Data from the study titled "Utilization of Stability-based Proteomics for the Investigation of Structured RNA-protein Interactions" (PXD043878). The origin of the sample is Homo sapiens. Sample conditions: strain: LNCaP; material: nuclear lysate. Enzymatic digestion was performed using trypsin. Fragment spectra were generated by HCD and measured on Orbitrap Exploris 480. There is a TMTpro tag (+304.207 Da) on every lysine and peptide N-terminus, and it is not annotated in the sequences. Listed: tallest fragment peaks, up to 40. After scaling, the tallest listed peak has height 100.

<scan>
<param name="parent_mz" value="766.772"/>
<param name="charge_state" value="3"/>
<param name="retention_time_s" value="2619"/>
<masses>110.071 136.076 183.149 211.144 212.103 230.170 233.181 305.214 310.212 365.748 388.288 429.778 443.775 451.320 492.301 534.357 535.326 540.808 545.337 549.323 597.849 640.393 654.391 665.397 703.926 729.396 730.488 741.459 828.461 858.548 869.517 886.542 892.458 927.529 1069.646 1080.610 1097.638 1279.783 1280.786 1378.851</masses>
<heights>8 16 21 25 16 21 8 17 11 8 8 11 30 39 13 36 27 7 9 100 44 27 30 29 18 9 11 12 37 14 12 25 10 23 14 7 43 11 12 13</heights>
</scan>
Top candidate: RTPVQPNPIVYMM[Oxidation]K
Estimated probability: 55%
Runners-up: RTPVQPNPIVYM[Oxidation]MK (confidence 45%)
Localization is not certain.
Protein match: NADH dehydrogenase [ubiquinone] 1 beta subcomplex subunit 10 (NDUFB10, O96000) | Residues: 16-29 | Organism: Homo sapiens | Measured neutral mass: 2297.294 Da
Assigned peaks (first sequence): immonium Y at 136.076, internal-PI-CO at 183.149, internal-PI at 211.144, internal-PN at 212.103, cleaved tag at 305.214, internal-PIV at 310.212, b5++ at 443.775, y1 at 451.320, b6++ at 492.301, y2-CH4SO at 534.357, b7-NH3++ at 540.808, b2-NH3 at 545.337, b7++ at 549.323, b8++ at 597.849, b9++ at 654.391, y3-CH4SO at 665.397, b10++ at 703.926, y3 at 729.396, b4-NH3 at 741.459, y4-CH4SO at 828.461, a5 at 858.548, b5-NH3 at 869.517, b5 at 886.542, y4 at 892.458, y5-CH4SO at 927.529, a7 at 1069.646, b7-NH3 at 1080.610, b7 at 1097.638